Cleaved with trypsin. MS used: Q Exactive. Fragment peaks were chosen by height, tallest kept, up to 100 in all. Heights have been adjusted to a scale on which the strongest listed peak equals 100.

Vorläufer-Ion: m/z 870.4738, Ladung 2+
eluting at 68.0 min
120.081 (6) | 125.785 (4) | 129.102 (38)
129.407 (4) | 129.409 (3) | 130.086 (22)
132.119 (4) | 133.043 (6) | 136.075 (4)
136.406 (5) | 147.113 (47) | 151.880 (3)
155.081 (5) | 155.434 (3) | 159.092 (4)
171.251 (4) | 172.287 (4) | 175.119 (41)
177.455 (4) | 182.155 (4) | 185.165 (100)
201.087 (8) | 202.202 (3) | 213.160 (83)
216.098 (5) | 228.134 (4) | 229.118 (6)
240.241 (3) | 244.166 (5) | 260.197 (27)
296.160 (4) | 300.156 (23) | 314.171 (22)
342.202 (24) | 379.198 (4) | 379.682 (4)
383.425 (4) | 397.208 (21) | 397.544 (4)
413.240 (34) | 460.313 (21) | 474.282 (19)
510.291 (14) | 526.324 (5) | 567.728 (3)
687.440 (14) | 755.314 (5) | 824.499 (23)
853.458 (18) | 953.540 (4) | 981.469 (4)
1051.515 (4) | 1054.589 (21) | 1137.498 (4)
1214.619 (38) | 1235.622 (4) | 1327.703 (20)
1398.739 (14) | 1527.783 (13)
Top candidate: LVEALC[+57.0215]TEHNISLLK
Estimated probability: 0.99
PTMs: carbamidomethylation on C6
Elemental formula: C76H130N20O24S
Mass error: +2.5 ppm
Share of listed intensity explained: 73%
Bonds covered: 11 of 14
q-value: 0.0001
Observed mass: 1738.933 Da
Residues whose order the peaks leave open: L1-V2, N10-I11, S12-L13
Assigned peaks: y1-H2O 129.10; y1-NH3 130.09; Imm-C(cam) 133.04; y1 147.11; a2 185.17; internal EA 201.09; b2 213.16; internal NI 228.13; internal VE 229.12; y2 260.20; internal EAL-H2O 296.16; internal VEA 300.16; internal EAL 314.17; b3 342.20; b4 413.24; y4 460.31; b5 526.32; y6 687.44; y7 824.50; y8 953.54; y9 1054.59; y10 1214.62; y11 1327.70; y12 1398.74; y13 1527.78